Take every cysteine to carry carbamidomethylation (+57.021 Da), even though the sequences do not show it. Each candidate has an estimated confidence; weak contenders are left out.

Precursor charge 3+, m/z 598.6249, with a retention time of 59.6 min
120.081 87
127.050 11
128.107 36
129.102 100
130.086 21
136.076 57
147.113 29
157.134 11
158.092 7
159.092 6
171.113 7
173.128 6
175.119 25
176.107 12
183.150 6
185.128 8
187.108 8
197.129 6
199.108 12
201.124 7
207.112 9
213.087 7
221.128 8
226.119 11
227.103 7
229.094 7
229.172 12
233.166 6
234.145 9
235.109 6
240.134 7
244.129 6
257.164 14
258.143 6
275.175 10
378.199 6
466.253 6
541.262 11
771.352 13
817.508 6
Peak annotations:
* 147.11 = y1 +K
* 234.15 = y2 +S
* 378.20 = y4 +GS
* 541.26 = y5 +Y
* 771.35 = y7 +TE
* 129.10 = y1-H2O
* 130.09 = y1-NH3
* 128.11 = a1
* 275.18 = a2
* 207.11 = FS-CO internal
* 235.11 = FS internal
* 244.13 = DK internal
* 120.08 = imm F
* 136.08 = imm Y
Interpretation: (ac)-LFSDKDFKTEYGSSK
ID confidence: unlikely, 35%

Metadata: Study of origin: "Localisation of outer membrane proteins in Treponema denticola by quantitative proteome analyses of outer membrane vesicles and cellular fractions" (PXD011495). Taxon: Treponema denticola ATCC 35405. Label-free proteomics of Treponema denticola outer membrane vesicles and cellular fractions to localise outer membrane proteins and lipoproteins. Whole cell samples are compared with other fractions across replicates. Recorded for this sample: strain: ATCC 35405. The digestion used trypsin. Instrument for these spectra: Q Exactive.